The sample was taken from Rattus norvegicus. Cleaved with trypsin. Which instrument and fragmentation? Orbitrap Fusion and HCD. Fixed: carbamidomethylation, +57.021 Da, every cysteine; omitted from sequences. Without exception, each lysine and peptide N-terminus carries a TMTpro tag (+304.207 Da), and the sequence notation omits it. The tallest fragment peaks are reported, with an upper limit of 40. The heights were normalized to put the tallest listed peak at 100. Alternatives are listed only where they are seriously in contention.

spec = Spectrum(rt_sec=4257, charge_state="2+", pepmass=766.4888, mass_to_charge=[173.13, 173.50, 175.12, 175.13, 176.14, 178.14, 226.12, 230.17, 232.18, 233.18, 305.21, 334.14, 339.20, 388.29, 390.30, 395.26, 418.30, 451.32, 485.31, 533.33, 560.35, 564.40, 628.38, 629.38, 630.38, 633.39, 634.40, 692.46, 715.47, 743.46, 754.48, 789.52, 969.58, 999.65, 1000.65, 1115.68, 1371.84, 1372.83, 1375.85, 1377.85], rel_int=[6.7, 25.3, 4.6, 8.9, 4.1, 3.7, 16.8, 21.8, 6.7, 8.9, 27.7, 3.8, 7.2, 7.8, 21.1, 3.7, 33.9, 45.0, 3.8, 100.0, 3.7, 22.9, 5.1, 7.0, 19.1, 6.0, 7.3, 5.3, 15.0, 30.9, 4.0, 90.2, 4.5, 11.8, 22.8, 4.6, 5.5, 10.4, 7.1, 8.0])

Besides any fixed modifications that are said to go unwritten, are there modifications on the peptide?
No reportable modification.

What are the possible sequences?
LDPIPQLK
Match confidence: very strong

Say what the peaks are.
y1 = 451.32 | y2 = 564.40 | y3 = 692.46 | y4 = 789.52 | y4²⁺ = 395.26 | y6 = 999.65 | b1 = 418.30 | b2 = 533.33 | b3 = 630.38 | b4 = 743.46 | a1 = 390.30 | a4 = 715.47 | internal PQ = 226.12 | internal IPQ = 339.20 | whole tag = 305.21

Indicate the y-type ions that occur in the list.
y1, y2, y3, y4 and y6.

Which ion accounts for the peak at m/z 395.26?
Peak m/z 395.26 -> y4²⁺: the last 4 residues (PQLK), charge 2+.

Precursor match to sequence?
Taking 766.4888 as the calculated m/z, the error equals 0.0 ppm.

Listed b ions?
b1, b2, b3 and b4.